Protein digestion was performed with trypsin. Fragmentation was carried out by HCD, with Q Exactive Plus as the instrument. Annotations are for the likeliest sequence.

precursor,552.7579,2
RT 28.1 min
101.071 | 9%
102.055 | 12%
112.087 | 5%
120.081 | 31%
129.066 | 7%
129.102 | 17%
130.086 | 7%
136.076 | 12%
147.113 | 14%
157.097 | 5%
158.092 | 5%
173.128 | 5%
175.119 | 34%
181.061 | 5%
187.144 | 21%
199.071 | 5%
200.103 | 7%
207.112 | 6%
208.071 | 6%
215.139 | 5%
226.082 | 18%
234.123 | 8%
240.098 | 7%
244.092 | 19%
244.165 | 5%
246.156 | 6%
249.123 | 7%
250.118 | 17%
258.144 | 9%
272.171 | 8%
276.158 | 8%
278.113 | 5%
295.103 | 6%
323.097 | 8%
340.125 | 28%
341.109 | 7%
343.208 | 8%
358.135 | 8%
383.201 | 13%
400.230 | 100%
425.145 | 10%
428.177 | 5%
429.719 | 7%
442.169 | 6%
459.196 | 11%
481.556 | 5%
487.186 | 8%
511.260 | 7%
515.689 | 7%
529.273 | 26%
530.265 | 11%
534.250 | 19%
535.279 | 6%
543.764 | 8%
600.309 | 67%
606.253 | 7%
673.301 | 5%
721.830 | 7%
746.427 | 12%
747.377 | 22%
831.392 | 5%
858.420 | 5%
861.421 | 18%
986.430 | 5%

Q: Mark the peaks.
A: 101.07 [GA-28 internal] | 102.06 [a1] | 112.09 [immonium R-17] | 120.08 [immonium F] | 129.07 [GA internal] | 158.09 [y1-17] | 175.12 [y1] | 226.08 [b2-18] | 244.09 [b2] | 246.16 [y2] | 340.13 [b3-18] | 341.11 [b3-17] | 358.14 [b3] | 383.20 [y4-17] | 400.23 [y4] | 529.27 [y5] | 600.31 [y6] | 747.38 [y7] | 861.42 [y8]

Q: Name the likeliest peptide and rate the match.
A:
  ENNFAQ[+0.9840]PGAR (0.99)